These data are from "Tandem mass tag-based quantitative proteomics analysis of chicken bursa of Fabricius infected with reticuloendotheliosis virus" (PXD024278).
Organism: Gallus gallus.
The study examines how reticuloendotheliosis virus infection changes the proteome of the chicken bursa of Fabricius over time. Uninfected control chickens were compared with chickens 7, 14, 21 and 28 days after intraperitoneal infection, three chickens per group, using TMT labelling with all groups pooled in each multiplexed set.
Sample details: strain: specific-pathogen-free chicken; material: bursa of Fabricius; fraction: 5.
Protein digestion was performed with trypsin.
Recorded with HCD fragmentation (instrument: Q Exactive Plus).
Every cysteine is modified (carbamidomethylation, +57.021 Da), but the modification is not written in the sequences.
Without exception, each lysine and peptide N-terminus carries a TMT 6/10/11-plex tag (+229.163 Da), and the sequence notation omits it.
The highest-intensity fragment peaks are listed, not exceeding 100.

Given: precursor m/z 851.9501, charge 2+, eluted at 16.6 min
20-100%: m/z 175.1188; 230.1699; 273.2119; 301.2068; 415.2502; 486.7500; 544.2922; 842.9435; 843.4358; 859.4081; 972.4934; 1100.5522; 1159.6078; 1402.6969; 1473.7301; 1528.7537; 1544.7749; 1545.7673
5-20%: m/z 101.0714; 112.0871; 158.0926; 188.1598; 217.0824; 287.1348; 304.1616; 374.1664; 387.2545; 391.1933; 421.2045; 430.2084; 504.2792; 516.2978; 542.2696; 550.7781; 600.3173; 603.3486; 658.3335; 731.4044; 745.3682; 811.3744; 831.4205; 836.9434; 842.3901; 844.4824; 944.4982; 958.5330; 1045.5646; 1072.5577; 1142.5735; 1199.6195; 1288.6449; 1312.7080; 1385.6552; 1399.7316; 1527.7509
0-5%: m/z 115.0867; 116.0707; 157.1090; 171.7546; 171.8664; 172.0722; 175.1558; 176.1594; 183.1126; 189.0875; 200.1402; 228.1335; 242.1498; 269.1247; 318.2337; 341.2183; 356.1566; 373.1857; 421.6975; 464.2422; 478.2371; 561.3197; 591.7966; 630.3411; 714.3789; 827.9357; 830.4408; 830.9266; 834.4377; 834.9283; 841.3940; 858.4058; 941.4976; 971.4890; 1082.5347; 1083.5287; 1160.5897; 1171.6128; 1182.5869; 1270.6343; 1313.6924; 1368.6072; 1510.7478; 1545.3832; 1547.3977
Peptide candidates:
- ANENSNIQVLSER 0.99
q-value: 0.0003
Source protein: Pre-mRNA 3'-end-processing factor FIP1 (FIP1L1, A0A8V0YH15)
Position in protein: 234-246
Measured neutral mass: 1701.886 Da
Fragment assignments:
immonium Q	101.0714
immonium R-17	112.0871
y1-18	157.1090
y1-17	158.0926
y1	175.1188
internal SE-28	189.0875
internal NI-28	200.1402
internal SE	217.0824
internal NI	228.1335
cleaved tag	230.1699
internal IQ	242.1498
a1	273.2119
y2-17	287.1348
b1	301.2068
y2	304.1616
internal IQV	341.2183
y3-18	373.1857
y3-17	374.1664
a2	387.2545
y3	391.1933
b2	415.2502
y4	504.2792
a3	516.2978
b3	544.2922
y5	603.3486
a4	630.3411
b4	658.3335
y6-17	714.3789
y6	731.4044
b5	745.3682
a6	831.4205
b6-18	841.3940
b6-17	842.3901
parent-18^2	842.9435
parent-17^2	843.4358
y7	844.4824
b6	859.4081
y8-17	941.4976
a7	944.4982
y8	958.5330
b7	972.4934
y9	1045.5646
a8	1072.5577
b8-18	1082.5347
b8-17	1083.5287
b8	1100.5522
y10-17	1142.5735
y10	1159.6078
b9-17	1182.5869
b9	1199.6195
y11-18	1270.6343
y11	1288.6449
b10	1312.7080
y12-17	1385.6552
b11	1399.7316
y12	1402.6969